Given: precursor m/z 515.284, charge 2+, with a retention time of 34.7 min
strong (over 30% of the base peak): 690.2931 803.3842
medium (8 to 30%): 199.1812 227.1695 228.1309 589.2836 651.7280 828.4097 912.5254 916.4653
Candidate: LLLEEDAAR
Chance of being right: 90%
PTMs: none | Formula: C44H76N12O16 | Intensity explained: 70% | Protein match: Inositol polyphosphate-4-phosphatase type I A (Inpp4a, Q9EPW0) | Location: 265-273
Explained peaks: y7 803.3842; y6 690.2931; a2 199.1812; y8 916.4653

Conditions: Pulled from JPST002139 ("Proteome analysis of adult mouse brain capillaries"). Species of origin: Mus musculus. Conditions of this sample: time: adult. Digestion of the proteins employed trypsin. Acquired on TripleTOF 5600.